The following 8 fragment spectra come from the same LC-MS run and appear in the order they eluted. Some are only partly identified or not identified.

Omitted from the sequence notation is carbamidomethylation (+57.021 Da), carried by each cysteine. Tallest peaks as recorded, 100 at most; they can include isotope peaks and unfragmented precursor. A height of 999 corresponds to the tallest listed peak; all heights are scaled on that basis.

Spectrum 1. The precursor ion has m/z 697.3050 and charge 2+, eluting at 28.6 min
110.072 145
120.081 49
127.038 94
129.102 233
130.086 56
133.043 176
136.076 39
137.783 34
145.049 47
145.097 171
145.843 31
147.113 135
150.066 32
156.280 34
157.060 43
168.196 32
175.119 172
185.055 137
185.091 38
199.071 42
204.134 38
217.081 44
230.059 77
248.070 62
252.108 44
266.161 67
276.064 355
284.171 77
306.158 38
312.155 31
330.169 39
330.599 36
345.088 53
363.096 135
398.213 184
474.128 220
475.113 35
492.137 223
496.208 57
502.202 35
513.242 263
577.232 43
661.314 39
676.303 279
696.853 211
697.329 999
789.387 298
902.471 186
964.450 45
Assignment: CDSEILYN[Deamidated]NHK (prob. 0.95) / CDSEILYNN[Deamidated]HK (prob. 0.05)
The doubt is over which residue is modified.
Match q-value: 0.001
Observed mass: 1392.595 Da
Order not shown by the fragments: C1-D2
Labelled peaks for the first candidate: Imm-H (110.072) | y1-H2O (129.102) | y1-NH3 (130.086) | a1 (133.043) | Imm-Y (136.076) | y1 (147.113) | internal SE-H2O (199.071) | internal SE (217.081) | a2 (248.070) | internal NH (252.108) | y2-H2O (266.161) | b2 (276.064) | y2 (284.171) | b3-H2O (345.088) | b3 (363.096) | y3 (398.213) | b4-H2O (474.128) | b4 (492.137) | y4-NH3 (496.208) | y4 (513.242) | y5 (676.303) | y6 (789.387) | y7 (902.471)

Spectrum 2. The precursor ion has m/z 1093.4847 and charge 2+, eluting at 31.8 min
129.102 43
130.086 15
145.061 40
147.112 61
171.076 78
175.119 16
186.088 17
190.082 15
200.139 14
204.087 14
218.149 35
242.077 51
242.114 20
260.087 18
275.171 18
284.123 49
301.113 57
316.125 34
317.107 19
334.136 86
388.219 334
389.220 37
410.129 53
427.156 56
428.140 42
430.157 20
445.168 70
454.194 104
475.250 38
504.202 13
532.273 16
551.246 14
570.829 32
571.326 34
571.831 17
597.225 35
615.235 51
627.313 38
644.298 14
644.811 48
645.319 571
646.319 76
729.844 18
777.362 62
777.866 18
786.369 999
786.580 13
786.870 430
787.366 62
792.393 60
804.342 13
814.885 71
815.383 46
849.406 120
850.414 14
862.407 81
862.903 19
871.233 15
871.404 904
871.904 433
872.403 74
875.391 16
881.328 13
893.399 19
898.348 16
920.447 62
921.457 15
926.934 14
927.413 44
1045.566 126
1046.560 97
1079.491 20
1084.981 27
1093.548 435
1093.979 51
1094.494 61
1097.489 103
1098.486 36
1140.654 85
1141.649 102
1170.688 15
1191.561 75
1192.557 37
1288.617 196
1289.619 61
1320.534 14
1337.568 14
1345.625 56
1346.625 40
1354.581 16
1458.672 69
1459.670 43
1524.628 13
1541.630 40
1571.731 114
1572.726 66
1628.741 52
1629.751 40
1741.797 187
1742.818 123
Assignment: GSDGQP[Oxidation]GP[Oxidation]P[Oxidation]GPP[Oxidation]GTAGFP[Oxidation]GSP[Oxidation]GAK (prob. 0.75)
Observed mass: 2184.955 Da
Labelled peaks: y1-H2O (129.102) | y1-NH3 (130.086) | b2 (145.061) | y1 (147.112) | internal P[Oxidation]G (171.076) | internal GQ (186.088) | y2-H2O (200.139) | y2 (218.149) | b3-H2O (242.077) | internal QP[Oxidation] (242.114) | b3 (260.087) | y3 (275.171) | internal P[Oxidation]GP[Oxidation] (284.123) | internal DGQ (301.113) | b4 (317.107) | y4 (388.219) | y4 M+1 (389.220) | b5-H2O (427.156) | b5-NH3 (428.140) | b5 (445.168) | internal P[Oxidation]GP[Oxidation]P[Oxidation]G (454.194) | y5 (475.250) | y6 (532.273) | internal P[Oxidation]GP[Oxidation]P[Oxidation]GP (551.246) | b7-H2O (597.225) | b7 (615.235) | y7-H2O (627.313) | y14²⁺ (644.811) | y7 (645.319) | y7 M+1 (646.319) | y16²⁺ (729.844) | y17-H2O²⁺ (777.362) | y17-H2O²⁺ M+1 (777.866) | y17²⁺ (786.369) | y17²⁺ M+1 (786.870) | y17²⁺ M+2 (787.366) | y8 (792.393) | y18²⁺ (814.885) | y18²⁺ M+1 (815.383) | y9 (849.406) | y9 M+1 (850.414) | y19-H2O²⁺ (862.407) | y19-H2O²⁺ M+1 (862.903) | y19²⁺ (871.404) | y19²⁺ M+1 (871.904) | y19²⁺ M+2 (872.403) | b10-NH3 (881.328) | b10 (898.348) | y10 (920.447) | y10 M+1 (921.457) | precursor-NH3²⁺ (1084.981) | y13 (1191.561) | y13 M+1 (1192.557) | y14 (1288.617) | y14 M+1 (1289.619) | b15-NH3 (1320.534) | b15 (1337.568) | y15 (1345.625) | y15 M+1 (1346.625) | y16 (1458.672) | y16 M+1 (1459.670) | b17-NH3 (1524.628) | y17 (1571.731) | y17 M+1 (1572.726) | y18 (1628.741) | y18 M+1 (1629.751) | y19 (1741.797)

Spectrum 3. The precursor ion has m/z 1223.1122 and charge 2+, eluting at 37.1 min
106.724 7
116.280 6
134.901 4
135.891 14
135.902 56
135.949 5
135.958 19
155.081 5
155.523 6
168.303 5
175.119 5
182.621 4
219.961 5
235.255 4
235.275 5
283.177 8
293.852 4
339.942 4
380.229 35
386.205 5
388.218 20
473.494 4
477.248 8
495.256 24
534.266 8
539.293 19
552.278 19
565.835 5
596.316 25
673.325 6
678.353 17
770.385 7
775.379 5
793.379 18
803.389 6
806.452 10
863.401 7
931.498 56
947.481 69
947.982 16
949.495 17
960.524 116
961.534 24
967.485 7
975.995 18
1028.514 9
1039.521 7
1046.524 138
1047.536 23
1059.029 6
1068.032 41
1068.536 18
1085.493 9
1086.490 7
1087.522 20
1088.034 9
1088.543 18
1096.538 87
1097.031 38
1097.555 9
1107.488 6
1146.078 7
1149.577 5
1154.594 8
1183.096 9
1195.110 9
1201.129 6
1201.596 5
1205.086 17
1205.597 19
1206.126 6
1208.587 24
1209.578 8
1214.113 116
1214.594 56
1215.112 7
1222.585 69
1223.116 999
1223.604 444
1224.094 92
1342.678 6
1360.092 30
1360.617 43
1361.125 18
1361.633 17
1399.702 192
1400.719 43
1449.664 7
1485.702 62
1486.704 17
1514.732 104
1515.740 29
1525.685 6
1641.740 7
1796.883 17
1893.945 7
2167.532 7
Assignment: GPVGPSGPPGKDGTSGHPGPIGPP[Oxidation]GPR (prob. 0.70)
Observed mass: 2444.210 Da
Labelled peaks: b2 (155.081) | y1 (175.119) | internal PGK (283.177) | internal PPGK (380.229) | b6-H2O (477.248) | b6 (495.256) | b7-H2O (534.266) | y5 (539.293) | b7 (552.278) | y6 (596.316) | y8 (806.452) | b11 (931.498) | y20²⁺ (947.481) | y20²⁺ M+1 (947.982) | y10 (960.524) | y10 M+1 (961.534) | y21-NH3²⁺ (967.485) | y21²⁺ (975.995) | b12-H2O (1028.514) | b12 (1046.524) | b12 M+1 (1047.536) | b24²⁺ (1059.029) | y23²⁺ (1068.032) | y23²⁺ M+1 (1068.536) | b25²⁺ (1087.522) | y24²⁺ (1096.538) | y24²⁺ M+1 (1097.031) | y25²⁺ (1146.078) | y12 (1154.594) | precursor-H2O²⁺ (1214.113) | precursor-NH3²⁺ (1214.594) | precursor²⁺ (1223.116) | y14 (1342.678) | y15 (1399.702) | b17 (1485.702) | b17 M+1 (1486.704) | y16 (1514.732) | y16 M+1 (1515.740) | y19 (1796.883) | y20 (1893.945)

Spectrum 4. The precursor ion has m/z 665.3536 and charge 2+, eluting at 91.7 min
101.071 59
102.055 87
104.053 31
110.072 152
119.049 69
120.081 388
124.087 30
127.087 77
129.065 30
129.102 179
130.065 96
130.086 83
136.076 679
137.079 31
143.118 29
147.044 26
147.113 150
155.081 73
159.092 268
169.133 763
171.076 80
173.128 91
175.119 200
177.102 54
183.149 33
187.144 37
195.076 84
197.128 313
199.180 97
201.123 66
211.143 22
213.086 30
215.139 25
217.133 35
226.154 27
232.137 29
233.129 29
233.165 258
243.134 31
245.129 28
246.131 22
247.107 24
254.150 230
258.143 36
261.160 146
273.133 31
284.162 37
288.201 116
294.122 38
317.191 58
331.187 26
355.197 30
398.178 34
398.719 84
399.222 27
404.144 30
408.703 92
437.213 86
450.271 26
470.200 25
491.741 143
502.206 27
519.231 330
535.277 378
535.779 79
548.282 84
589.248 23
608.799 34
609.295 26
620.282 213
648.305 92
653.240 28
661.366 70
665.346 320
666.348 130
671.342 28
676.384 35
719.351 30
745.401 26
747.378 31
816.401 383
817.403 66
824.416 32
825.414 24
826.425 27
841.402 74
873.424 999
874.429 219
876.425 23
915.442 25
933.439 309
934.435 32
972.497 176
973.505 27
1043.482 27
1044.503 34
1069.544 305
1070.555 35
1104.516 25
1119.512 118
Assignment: LFPVGPVTPSCR (prob. 0.99)
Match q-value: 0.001
Observed mass: 1328.693 Da
Order not shown by the fragments: P9-C11
Labelled peaks: Imm-F (120.081) | y1 (175.119) | a2 (233.165) | internal PVG (254.150) | b2 (261.160) | internal GPVT (355.197) | y7²⁺ (408.703) | y8²⁺ (437.213) | internal PVGPV (450.271) | y4-NH3 (502.206) | y4 (519.231) | y10²⁺ (535.277) | y10²⁺ M+1 (535.779) | y11²⁺ (608.799) | y5 (620.282) | y6 (719.351) | y7 (816.401) | y7 M+1 (817.403) | y8 (873.424) | y8 M+1 (874.429) | y9 (972.497) | y9 M+1 (973.505) | y10 (1069.544) | y10 M+1 (1070.555)

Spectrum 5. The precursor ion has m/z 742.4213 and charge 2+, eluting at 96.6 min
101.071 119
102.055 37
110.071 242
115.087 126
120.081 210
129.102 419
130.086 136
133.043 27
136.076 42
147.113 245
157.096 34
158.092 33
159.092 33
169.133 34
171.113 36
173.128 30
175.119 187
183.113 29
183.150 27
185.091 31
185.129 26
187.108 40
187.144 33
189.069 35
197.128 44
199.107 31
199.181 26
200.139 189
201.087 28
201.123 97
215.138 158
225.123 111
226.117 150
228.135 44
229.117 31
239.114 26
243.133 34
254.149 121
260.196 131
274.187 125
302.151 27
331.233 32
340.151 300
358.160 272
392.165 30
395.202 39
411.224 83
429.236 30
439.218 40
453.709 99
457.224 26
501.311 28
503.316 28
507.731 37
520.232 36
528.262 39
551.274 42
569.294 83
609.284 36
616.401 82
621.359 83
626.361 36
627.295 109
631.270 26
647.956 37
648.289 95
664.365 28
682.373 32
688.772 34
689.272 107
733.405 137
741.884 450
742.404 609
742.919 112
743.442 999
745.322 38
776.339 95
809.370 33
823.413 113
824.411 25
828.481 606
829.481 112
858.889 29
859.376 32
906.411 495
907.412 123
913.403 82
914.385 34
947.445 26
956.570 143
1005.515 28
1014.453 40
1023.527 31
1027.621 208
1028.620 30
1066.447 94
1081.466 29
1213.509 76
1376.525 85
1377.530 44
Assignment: ELDVAKPDLTAALK (prob. 0.99)
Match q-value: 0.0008
Observed mass: 1482.828 Da
Order not shown by the fragments: E1-L2, P7-D8, T10-A11
Labelled peaks: a1 (102.055) | y1-H2O (129.102) | y1-NH3 (130.086) | y1 (147.113) | a2 (215.138) | b2-H2O (225.123) | b2 (243.133) | y2 (260.196) | y3 (331.233) | b3-H2O (340.151) | b3 (358.160) | a4 (429.236) | b4-H2O (439.218) | b4 (457.224) | y5 (503.316) | b5 (528.262) | internal PDLTAA (569.294) | y6 (616.401) | y12²⁺ (621.359) | precursor-H2O²⁺ (733.405) | y8 (828.481) | y8 M+1 (829.481) | y9 (956.570) | y10 (1027.621) | y10 M+1 (1028.620)

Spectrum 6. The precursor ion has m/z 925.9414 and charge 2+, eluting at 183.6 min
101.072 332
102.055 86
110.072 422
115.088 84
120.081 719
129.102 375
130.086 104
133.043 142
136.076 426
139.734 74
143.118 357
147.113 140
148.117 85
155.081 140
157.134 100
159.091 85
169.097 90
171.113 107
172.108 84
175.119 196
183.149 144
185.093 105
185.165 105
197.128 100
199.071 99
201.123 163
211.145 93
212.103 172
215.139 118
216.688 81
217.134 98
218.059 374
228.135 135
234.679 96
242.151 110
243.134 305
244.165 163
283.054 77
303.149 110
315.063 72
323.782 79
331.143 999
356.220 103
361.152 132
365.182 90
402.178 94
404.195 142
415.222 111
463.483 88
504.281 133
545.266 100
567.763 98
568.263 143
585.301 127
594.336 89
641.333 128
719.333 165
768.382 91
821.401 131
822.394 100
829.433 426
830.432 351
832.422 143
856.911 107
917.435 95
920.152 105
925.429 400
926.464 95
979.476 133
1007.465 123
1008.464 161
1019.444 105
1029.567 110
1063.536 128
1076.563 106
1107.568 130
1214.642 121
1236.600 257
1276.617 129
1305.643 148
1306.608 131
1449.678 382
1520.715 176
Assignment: CGLAGGVEQFISDICPK (prob. 0.99)
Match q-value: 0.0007
Observed mass: 1849.868 Da
Order not shown by the fragments: C1-G2, G5-V7, S12-I14
Labelled peaks: Imm-Q (101.072) | Imm-E (102.055) | Imm-F (120.081) | y1-H2O (129.102) | y1-NH3 (130.086) | a1 (133.043) | y1 (147.113) | b2 (218.059) | internal GLA (242.151) | y2 (244.165) | a3 (303.149) | b3 (331.143) | b4 (402.178) | y3 (404.195) | y9-H2O²⁺ (545.266) | y6 (719.333) | y7 (832.422) | precursor-NH3²⁺ (917.435) | y8 (979.476) | b10 (1019.444) | y9 (1107.568) | y10 (1236.600) | y13 (1449.678) | y14 (1520.715)

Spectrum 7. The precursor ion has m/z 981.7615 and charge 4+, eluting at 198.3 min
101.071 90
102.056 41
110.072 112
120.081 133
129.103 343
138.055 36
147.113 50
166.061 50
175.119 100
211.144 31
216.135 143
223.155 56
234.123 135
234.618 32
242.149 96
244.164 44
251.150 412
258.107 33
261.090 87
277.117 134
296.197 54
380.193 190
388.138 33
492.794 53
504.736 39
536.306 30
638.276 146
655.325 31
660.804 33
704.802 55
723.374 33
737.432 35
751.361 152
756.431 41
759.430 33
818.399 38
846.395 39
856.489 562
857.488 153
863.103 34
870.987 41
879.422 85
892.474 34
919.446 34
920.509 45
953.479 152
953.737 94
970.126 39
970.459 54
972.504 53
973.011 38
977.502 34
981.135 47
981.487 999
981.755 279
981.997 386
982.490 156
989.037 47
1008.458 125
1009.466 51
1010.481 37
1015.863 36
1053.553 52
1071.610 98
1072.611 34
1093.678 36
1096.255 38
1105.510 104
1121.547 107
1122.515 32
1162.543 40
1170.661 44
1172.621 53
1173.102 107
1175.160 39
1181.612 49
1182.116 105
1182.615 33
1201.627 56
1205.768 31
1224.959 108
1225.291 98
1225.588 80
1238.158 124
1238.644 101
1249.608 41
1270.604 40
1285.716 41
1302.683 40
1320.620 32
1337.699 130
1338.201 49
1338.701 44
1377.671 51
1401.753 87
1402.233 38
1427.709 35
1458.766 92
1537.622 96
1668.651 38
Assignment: LHEEEIQELQAQIQEQHVQIDVDVSKPDLTAALR picked at isotope +1 (prob. 0.35) / LHEEEIQELQAQIQ[Deamidated]EQHVQIDVDVSKPDLTAALR (prob. 0.20) / LHEEEIQELQAQIQEQ[Deamidated]HVQIDVDVSKPDLTAALR (prob. 0.15) / LHEEEIQELQAQ[Deamidated]IQEQHVQIDVDVSKPDLTAALR (prob. 0.15)
Observed mass: 3923.017 Da (M+1 peak)
Labelled peaks for the first candidate: Imm-Q (101.071) | Imm-E (102.056) | Imm-H (110.072) | y1 (175.119) | internal SK (216.135) | a2 (223.155) | internal IQ (242.149) | b2 (251.150) | internal QE (258.107) | b3 (380.193) | y9²⁺ (492.794) | b8²⁺ (504.736) | y10²⁺ (536.306) | b5 (638.276) | b6 (751.361) | y7 (759.430) | y8 (856.489) | y8 M+1 (857.488) | y16²⁺ (870.987) | b7 (879.422) | y17²⁺ (920.509) | y26³⁺ (972.504) | y18²⁺ (989.037) | b8 (1008.458) | b8 M+1 (1009.466) | y10 (1071.610) | y10 M+1 (1072.611) | b9 (1121.547) | y11 (1170.661) | y21-H2O²⁺ (1172.621) | y21-NH3²⁺ (1173.102) | y21²⁺ (1181.612) | y21²⁺ M+1 (1182.116) | y21²⁺ M+2 (1182.615) | y32³⁺ (1224.959) | y32³⁺ M+1 (1225.291) | y22²⁺ (1238.158) | b10 (1249.608) | y12 (1285.716) | b11 (1320.620) | y24²⁺ (1337.699) | y24²⁺ M+1 (1338.201) | y24²⁺ M+2 (1338.701) | y25²⁺ (1401.753)

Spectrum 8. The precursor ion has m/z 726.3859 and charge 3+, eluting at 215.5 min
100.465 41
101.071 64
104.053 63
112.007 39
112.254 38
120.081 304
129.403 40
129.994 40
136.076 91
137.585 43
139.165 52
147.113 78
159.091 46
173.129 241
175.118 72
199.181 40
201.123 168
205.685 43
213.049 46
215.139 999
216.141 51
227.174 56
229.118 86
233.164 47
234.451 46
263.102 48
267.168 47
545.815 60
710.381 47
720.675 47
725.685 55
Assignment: unassigned
Observed mass: 2176.136 Da

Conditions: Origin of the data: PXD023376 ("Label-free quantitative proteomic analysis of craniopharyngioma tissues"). Sample species: Homo sapiens. Label-free proteomic comparison of the two craniopharyngioma subtypes, adamantinomatous (ACP) and papillary (PCP), using frozen tumor tissue. Six ACP and six PCP tumors were each analysed by single-run LC-MS/MS to find subtype-associated protein changes. Frozen tumor tissue digested with trypsin; label-free nanoLC-MS/MS on Ultimate 3000 RSLC with EASY-Spray C18 50 cm column coupled to Q Exactive Plus, data-dependent top-15 HCD acquisition. The sample: material: tumor tissue; clinical group: papillary craniopharyngioma. Proteins were subjected to digestion with trypsin. Spectra from Q Exactive Plus, fragmentation method HCD.